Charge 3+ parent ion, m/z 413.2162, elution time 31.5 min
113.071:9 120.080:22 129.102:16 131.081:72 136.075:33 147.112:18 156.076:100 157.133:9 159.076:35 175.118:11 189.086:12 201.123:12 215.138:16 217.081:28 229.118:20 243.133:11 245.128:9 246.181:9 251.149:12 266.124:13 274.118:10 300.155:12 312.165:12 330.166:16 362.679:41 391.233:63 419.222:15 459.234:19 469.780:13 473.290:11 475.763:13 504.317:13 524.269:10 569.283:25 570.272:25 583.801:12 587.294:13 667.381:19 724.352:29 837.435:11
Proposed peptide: ASELLHQFGVH, 99%
Mods: none
Formula: C56H84N16O16
Monoisotopic mass: 1236.6251 Da
Backbone bonds with an ion: 9 of 10
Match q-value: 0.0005
Source protein: Jacalin-related lectin 33 (JAL33, O04311)
Residues: 284-294
Measured neutral mass: 1236.627 Da
Termini: one end was not made by the enzyme
Explained peaks:
156.076 → y1
312.165 → y3
459.234 → y4
587.294 → y5
724.352 → y6
362.679 → y6++
837.435 → y7
419.222 → y7++
475.763 → y8++
583.801 → y10++
159.076 → b2
570.272 → y5-NH3
131.081 → a2
189.086 → int SE-CO
215.138 → int EL-CO
217.081 → int SE
243.133 → int EL
251.149 → int LH
266.124 → int HQ
330.166 → int SEL
120.080 → imm. F

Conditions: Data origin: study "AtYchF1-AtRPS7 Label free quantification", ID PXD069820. The biological material was derived from Arabidopsis thaliana. Conditions of this sample: material: whole seedlings; time: 11 days old. The proteins underwent trypsin digestion. Mass spectrometer: Orbitrap Fusion Lumos. Fragmentation method: HCD.